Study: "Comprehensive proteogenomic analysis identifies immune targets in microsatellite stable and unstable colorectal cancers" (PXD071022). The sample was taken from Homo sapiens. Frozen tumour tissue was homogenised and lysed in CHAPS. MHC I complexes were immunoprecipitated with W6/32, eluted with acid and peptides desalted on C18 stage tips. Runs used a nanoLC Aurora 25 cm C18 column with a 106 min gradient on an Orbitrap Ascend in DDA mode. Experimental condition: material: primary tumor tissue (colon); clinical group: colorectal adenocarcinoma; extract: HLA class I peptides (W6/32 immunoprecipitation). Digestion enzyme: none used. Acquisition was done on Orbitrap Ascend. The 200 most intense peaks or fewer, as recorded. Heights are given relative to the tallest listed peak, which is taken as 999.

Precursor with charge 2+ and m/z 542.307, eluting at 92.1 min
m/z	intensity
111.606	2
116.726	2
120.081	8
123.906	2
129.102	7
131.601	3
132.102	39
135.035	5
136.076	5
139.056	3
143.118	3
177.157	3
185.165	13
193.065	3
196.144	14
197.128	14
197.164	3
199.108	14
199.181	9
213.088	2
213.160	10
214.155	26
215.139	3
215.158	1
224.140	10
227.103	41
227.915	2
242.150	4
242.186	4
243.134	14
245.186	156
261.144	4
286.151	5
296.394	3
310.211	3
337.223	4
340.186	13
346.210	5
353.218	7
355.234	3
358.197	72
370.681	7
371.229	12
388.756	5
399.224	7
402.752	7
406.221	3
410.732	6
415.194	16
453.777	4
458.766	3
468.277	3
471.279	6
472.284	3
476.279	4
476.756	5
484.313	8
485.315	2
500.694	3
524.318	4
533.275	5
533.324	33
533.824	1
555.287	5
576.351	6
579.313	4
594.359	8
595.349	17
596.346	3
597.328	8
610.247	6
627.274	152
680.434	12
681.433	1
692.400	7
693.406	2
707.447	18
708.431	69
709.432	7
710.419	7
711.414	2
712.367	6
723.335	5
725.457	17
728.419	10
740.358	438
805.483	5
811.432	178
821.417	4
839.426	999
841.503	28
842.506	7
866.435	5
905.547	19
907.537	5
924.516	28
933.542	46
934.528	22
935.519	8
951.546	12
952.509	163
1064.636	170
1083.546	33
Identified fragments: 132.102 (y1), 185.165 (LV-CO internal), 199.108 (EP-CO internal), 213.088 (PD internal), 213.160 (LV internal), 227.103 (EP internal), 245.186 (y2), 286.151 (b2), 370.681 (b6(2+)), 415.194 (b3), 476.756 (b8(2+)), 610.247 (b5-NH3), 627.274 (b5), 712.367 (a6), 723.335 (b6-NH3), 740.358 (b6), 811.432 (a7), 821.417 (b7-H2O), 839.426 (b7), 924.516 (a8), 952.509 (b8)
Likeliest peptide: REEPDLVLL 99%
Formula: C48H82N12O16
Calculated mass: 1082.5972 Da
Explained intensity: 71%
Source protein: Menin (MEN1, O00255)
Location: 29-37
Organism: Homo sapiens
Neutral mass: 1082.599 Da